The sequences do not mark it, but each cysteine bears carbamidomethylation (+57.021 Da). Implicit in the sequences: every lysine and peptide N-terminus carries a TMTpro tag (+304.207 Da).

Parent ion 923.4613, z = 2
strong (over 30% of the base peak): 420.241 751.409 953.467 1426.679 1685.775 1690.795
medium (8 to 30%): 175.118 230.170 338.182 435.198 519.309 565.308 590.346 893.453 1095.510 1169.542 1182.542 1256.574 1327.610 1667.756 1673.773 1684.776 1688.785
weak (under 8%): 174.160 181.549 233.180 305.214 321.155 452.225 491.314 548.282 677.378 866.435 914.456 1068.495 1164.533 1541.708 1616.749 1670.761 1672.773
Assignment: DVASTDSDSVLNYR (0.99)
Calculated monoisotopic mass: 1844.9077 Da; Share of listed intensity explained: 72%; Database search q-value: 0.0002; Taxon: Mus musculus; Order not fixed by the main ion series: none
Marked peaks: 175.118 (y1); 305.214 (intact tag); 321.155 (y2-17); 338.182 (y2); 420.241 (b1); 435.198 (y3-17); 452.225 (y3); 491.314 (a2); 519.309 (b2); 548.282 (y4-17); 565.308 (y4); 590.346 (b3); 677.378 (b4); 751.409 (y6); 866.435 (y7); 893.453 (b6); 914.456 (p-18^2); 953.467 (y8); 1068.495 (y9); 1095.510 (b8); 1164.533 (b9-18); 1169.542 (y10); 1182.542 (b9); 1256.574 (y11); 1327.610 (y12); 1426.679 (y13)

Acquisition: The material is from Mus musculus. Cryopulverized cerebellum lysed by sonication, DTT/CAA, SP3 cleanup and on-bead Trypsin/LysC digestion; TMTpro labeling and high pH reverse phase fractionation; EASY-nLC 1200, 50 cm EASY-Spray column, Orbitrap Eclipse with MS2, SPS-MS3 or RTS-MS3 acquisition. The sample: material: cerebellum; tmt mix: wild type and Fmr1 knockout. The protease here was trypsin. Fragment spectra were generated by HCD and measured on Orbitrap Eclipse.